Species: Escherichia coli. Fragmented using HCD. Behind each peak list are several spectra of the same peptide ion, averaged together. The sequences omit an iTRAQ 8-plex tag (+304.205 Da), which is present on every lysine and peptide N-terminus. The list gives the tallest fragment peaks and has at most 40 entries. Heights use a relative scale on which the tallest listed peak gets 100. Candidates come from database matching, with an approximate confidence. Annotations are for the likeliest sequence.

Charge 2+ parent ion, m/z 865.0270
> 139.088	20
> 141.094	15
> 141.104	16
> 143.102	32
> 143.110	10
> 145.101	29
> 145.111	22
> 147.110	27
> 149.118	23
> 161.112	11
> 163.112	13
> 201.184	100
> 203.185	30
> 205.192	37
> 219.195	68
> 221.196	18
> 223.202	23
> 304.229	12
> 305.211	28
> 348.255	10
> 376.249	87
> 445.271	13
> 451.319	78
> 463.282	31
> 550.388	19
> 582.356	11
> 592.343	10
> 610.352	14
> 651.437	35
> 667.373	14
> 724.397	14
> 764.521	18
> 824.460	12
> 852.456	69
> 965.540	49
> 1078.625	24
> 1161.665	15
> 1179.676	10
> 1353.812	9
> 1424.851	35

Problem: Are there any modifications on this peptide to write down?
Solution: No, none to report.

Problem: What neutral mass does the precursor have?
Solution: In daltons, 1728.039, from (m/z − 1.00728) × 2.

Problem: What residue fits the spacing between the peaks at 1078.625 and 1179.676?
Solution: Observed 101.051, residue mass 101.048, matched to threonine (T).

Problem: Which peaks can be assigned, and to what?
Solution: 451.319 = y1, 550.388 = y2, 651.437 = y3, 764.521 = y4, 1353.812 = y10, 376.249 = b1, 463.282 = b2, 610.352 = b3, 667.373 = b4, 724.397 = b5, 852.456 = b6, 965.540 = b7, 1078.625 = b8, 1179.676 = b9, 445.271 = b2-H2O, 592.343 = b3-H2O, 1161.665 = b9-H2O, 348.255 = a1, 582.356 = a3, 824.460 = a6, 305.211 = cleaved tag

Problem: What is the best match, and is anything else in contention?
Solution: ASFGGQIITVK
Chance of being right: 0.99
Next best: -

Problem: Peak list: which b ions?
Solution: b1, b2, b3, b4, b5, b6, b7, b8 and b9.

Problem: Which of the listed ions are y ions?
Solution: y1, y2, y3, y4 and y10.